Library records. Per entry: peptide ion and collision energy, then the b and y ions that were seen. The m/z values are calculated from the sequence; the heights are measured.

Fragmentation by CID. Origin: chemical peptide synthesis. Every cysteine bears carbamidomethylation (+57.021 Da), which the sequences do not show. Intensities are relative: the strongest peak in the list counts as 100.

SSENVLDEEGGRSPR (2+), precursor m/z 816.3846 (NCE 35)
272.17: 9.0 [y2] / 304.11: 2.0 [b3] / 359.20: 16.0 [y3] / 379.70: 9.0 [y7^2+]
418.16: 7.0 [b4] / 444.22: 99.0 [y8^2+] / 515.30: 2.0 [y4] / 517.23: 22.0 [b5]
558.28: 7.0 [y10^2+] / 572.33: 3.0 [y5] / 607.81: 10.0 [y11^2+] / 629.35: 42.0 [y6]
630.31: 17.0 [b6] / 664.83: 91.0 [y12^2+] / 680.80: 2.0 [b13^2+] / 729.33: 14.0 [b14^2+]
745.34: 16.0 [b7] / 758.39: 25.0 [y7] / 772.87: 5.0 [y14^2+] / 874.38: 4.0 [b8]
887.43: 100.0 [y8] / 1002.46: 8.0 [y9] / 1003.42: 7.0 [b9] / 1115.54: 8.0 [y10]
1117.46: 1.0 [b11] / 1273.57: 20.0 [b12] / 1360.60: 11.0 [b13] / 1457.65: 5.0 [b14]

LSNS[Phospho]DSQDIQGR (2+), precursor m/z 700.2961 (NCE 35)
232.14: 40.0 [y2] / 315.17: 3.0 [b3] / 360.20: 100.0 [y3] / 402.20: 2.0 [y7^2+]
459.72: 2.0 [y8^2+] / 473.28: 53.0 [y4] / 482.16: 5.0 [b4] / 543.22: 3.0 [y9^2+]
588.31: 76.0 [y5] / 597.19: 42.0 [b5] / 600.24: 26.0 [y10^2+] / 643.75: 29.0 [y11^2+]
684.22: 13.0 [b6] / 716.37: 27.0 [y6] / 803.40: 62.0 [y7] / 812.28: 19.0 [b7]
918.43: 30.0 [y8] / 927.31: 27.0 [b8] / 1040.39: 20.0 [b9] / 1085.43: 17.0 [y9]
1168.45: 23.0 [b10] / 1225.47: 2.0 [b11]

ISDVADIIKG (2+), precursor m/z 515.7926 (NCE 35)
201.12: 23.0 [b2] / 204.13: 17.0 [y2] / 316.15: 15.0 [b3] / 317.22: 10.0 [y3]
415.22: 22.0 [b4] / 430.30: 9.0 [y4] / 459.25: 6.0 [y9^2+] / 478.28: 11.0 [b9^2+]
486.26: 11.0 [b5] / 545.33: 21.0 [y5] / 601.28: 13.0 [b6] / 616.37: 65.0 [y6]
714.37: 17.0 [b7] / 715.43: 27.0 [y7] / 827.45: 57.0 [b8] / 830.46: 100.0 [y8]
917.49: 46.0 [y9]